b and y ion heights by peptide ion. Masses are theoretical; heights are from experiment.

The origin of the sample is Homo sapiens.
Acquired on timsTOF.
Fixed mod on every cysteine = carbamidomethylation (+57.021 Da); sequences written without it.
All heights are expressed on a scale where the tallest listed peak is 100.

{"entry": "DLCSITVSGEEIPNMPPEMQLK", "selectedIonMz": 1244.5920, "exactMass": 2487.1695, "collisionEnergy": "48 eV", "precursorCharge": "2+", "ions": [[690.31,47,"b(6)"],[745.39,45,"y(6)"],[789.38,100,"b(7)"],[842.44,78,"y(7)"],[1062.48,62,"b(10)"],[1184.58,78,"y(10)"],[1191.52,72,"b(11)"],[1304.60,95,"b(12)"]]}

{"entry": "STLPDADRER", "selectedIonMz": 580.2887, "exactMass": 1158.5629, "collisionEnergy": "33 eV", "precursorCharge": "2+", "ions": [[302.17,4,"b(3)"],[304.16,20,"y(2)"],[399.22,4,"b(4)"],[460.26,77,"y(3)"],[514.25,11,"b(5)"],[575.29,11,"y(4)"],[585.29,7,"b(6)"],[646.33,32,"y(5)"],[700.31,15,"b(7)"],[761.35,21,"y(6)"],[856.42,5,"b(8)"],[858.41,100,"y(7)"],[971.49,9,"y(8)"],[985.46,14,"b(9)"]]}

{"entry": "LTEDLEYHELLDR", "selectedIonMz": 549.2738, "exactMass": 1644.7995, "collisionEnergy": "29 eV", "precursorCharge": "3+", "ions": [[391.71,74,"y(6)^2+"],[403.23,39,"y(3)"],[459.21,18,"b(4)"],[473.24,44,"y(7)^2+"],[516.31,32,"y(4)"],[537.76,28,"y(8)^2+"],[594.31,84,"y(9)^2+"],[645.36,71,"y(5)"],[651.82,100,"y(10)^2+"],[716.34,62,"y(11)^2+"],[766.86,42,"y(12)^2+"],[782.42,25,"y(6)"],[945.48,20,"y(7)"],[1074.52,31,"y(8)"],[1130.50,22,"b(9)"],[1243.58,37,"b(10)"]]}

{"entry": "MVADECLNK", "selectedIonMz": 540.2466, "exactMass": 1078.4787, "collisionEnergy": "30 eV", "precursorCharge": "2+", "ions": [[261.16,52,"y(2)"],[302.15,63,"b(3)"],[374.24,98,"y(3)"],[534.27,23,"y(4)"],[663.31,37,"y(5)"],[778.34,63,"y(6)"],[819.34,39,"b(7)"],[849.38,100,"y(7)"],[948.45,58,"y(8)"]]}

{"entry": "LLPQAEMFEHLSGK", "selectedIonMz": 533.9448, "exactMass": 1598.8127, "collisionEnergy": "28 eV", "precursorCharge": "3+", "ions": [[204.13,100,"y(2)"],[227.18,77,"b(2)"],[404.25,91,"y(4)"],[474.73,40,"y(8)^2+"],[541.31,37,"y(5)"],[574.77,96,"y(10)^2+"],[670.35,45,"y(6)"],[687.33,62,"y(12)^2+"],[817.42,57,"y(7)"],[1148.54,44,"y(10)"],[1276.60,32,"y(11)"]]}